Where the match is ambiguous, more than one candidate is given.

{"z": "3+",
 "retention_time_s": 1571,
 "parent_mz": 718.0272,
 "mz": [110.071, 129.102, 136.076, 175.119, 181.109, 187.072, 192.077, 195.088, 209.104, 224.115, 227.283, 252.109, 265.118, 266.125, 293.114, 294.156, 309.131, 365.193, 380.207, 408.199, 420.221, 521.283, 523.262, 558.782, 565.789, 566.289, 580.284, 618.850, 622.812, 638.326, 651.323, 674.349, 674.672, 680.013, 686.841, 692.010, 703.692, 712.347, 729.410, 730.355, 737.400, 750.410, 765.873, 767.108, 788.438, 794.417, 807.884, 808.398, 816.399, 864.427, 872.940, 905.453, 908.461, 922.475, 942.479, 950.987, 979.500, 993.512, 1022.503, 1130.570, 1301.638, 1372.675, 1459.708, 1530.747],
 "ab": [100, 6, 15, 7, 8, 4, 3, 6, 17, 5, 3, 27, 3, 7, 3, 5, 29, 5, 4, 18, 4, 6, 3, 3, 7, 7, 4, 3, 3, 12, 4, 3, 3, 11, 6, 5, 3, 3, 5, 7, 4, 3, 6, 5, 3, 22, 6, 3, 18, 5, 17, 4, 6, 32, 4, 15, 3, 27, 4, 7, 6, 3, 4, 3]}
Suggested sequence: [Carbamyl]-AHGVITASAGNHAQGVAFSSAR (0.85)
Modifications: carbamylation on the N-terminus
Molecular formula: C90H142N32O30
Bond coverage: 18 of 21
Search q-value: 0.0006
Measured neutral mass: 2151.060 Da
Fragment assignments: 175.119 (y1 +R), 420.221 (y4 +SSA), 638.326 (y6 +AF), 737.400 (y7 +V), 794.417 (y8 +G), 922.475 (y9 +Q), 993.512 (y10 +A), 1130.570 (y11 +H), 565.789 (y11++), 622.812 (y12++ +N), 1301.638 (y13 +G), 651.323 (y13++), 1372.675 (y14 +A), 686.841 (y14++), 1459.708 (y15 +S), 730.355 (y15++), 1530.747 (y16 +A), 765.873 (y16++), 816.399 (y17++ +T), 872.940 (y18++ +I), 950.987 (y20++ +GV), 680.013 (y21+++ +H), 252.109 (b2 +[Carbamyl]-AH), 309.131 (b3 +G), 408.199 (b4 +V), 521.283 (b5 +I), 908.461 (b10), 1022.503 (b11 +N), 580.284 (b12++ +H), 905.453 (y9-NH3), 807.884 (y17-NH3++), 864.427 (y18-NH3++), 942.479 (y20-NH3++), 224.115 (a2), 380.207 (a4), 712.347 (prec-NH3+++), 181.109 (int. HA-CO), 195.088 (int. HG), 209.104 (int. HA), 294.156 (int. HGV), 110.071 (imm H), 566.289 (y11++ iso1)

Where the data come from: The peptides come from proteins digested with trypsin. The spectra were recorded with HCD fragmentation.